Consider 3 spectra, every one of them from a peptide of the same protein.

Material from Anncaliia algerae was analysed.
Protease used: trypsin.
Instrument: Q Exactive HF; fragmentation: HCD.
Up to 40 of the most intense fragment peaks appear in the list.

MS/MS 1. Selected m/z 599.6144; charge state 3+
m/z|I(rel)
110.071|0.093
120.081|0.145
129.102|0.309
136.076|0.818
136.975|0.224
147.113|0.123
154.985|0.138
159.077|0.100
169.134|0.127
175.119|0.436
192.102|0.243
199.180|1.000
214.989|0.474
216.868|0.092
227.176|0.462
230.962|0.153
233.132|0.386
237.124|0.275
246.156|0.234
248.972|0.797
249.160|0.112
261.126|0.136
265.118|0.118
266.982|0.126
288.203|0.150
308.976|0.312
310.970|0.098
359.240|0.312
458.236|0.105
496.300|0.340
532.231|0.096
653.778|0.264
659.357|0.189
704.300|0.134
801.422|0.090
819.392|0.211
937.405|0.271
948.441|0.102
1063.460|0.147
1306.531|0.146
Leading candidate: LLYTGGEDEC[Carbamidomethyl]YHAIR
How sure: confident
Fragment annotation:
ion	m/z
y1 +R	175.119
y2 +I	288.203
y3 +A	359.240
y4 +H	496.300
y5 +Y	659.357
y6 +C[Carbamidomethyl]	819.392
y7 +E	948.441
y8 +D	1063.460
y8^2+	532.231
y11 +GGE	1306.531
y11^2+	653.778
y12^2+ +T	704.300
b2 +LL	227.176
a2	199.180
int. TG	159.077
int. YT-CO	237.124
int. YT	265.118
imm H	110.071
imm Y	136.076

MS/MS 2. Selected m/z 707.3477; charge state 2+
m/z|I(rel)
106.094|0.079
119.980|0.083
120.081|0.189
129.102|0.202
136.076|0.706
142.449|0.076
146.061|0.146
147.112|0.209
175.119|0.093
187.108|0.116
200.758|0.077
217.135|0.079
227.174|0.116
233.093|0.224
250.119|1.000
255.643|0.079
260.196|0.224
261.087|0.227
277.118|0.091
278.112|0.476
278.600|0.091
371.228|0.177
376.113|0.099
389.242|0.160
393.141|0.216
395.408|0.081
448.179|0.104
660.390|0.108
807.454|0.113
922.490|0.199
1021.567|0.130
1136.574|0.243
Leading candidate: NYDVDFTGIELK
How sure: confident
Fragment annotation:
ion	m/z
y1 +K	147.112
y2 +L	260.196
y3 +E	389.242
y6 +TGI	660.390
y7 +F	807.454
y8 +D	922.490
y9 +V	1021.567
y10 +D	1136.574
b2 +NY	278.112
b3 +D	393.141
y1-H2O	129.102
y3-H2O	371.228
b2-NH3	261.087
b3-NH3	376.113
a2	250.119
imm F	120.081
imm Y	136.076

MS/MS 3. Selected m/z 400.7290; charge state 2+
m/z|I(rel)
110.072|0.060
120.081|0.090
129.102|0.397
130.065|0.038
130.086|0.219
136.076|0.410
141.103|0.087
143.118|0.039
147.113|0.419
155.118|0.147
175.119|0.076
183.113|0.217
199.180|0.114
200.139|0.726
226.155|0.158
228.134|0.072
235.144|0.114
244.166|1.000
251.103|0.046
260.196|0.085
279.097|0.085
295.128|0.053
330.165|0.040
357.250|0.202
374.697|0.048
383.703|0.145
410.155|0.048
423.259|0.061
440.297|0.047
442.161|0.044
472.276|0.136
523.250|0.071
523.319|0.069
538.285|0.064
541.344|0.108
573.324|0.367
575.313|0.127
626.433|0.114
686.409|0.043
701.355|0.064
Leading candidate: NLTDLPK
How sure: confident
Fragment annotation:
ion	m/z
y1 +K	147.113
y2 +P	244.166
y3 +L	357.250
y4 +D	472.276
y5 +T	573.324
y6 +L	686.409
b2 +NL	228.134
y1-H2O	129.102
y1-NH3	130.086
y2-H2O	226.155
a2	200.139
int. LTD	330.165

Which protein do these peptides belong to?
Elongation factor 2 (H312_02739, A0A059EXU3).

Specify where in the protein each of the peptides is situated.
NYDVDFTGIELK (312-323), LLYTGGEDECYHAIR (365-379), NLTDLPK (507-513).

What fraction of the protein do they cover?
The sequence coverage is 34 of 849 residues, equal to 4%.